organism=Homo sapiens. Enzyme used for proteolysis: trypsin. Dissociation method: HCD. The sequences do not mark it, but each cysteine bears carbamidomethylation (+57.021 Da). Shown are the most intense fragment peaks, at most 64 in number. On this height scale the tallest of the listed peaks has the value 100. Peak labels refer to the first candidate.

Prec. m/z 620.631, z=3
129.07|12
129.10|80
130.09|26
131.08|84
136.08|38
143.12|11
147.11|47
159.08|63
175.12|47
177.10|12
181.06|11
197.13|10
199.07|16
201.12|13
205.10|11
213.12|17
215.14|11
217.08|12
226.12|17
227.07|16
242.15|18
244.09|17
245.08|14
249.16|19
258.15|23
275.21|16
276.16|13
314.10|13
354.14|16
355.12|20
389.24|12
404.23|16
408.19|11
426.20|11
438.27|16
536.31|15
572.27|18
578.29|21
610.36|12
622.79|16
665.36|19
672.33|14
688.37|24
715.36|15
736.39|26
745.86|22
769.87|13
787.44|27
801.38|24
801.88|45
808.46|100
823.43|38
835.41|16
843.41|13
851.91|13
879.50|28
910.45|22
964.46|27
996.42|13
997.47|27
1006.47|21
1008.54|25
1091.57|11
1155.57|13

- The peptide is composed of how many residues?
  The peptide is 17 residues long.

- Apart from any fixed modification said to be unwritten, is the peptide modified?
  Yes, as follows: oxidation on M8.

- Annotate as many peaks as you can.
  808.46 y7, 131.08 a2, 129.10 y1-H2O, 159.08 b2, 147.11 y1, 801.88 y14++, 136.08 imm Y, 879.50 y8, 130.09 y1-NH3, 1008.54 y9, 258.15 b3, 578.29 y10++, 438.27 y3, 275.21 y2, 1155.57 y10, 769.87 y14-CH4SO++, 610.36 y5, 1091.57 y10-CH4SO

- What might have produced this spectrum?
  SAVGFNEM[Oxidation]EAPTTAYKK, 99%
Looks chimeric with: EDSSSAEFLEK, 2+, precursor 621.28. Ions: 245.08 b2, 276.16 y2, 389.24 y3, 536.31 y4, 665.36 y5, 736.39 y6, 823.43 y7, 910.45 y8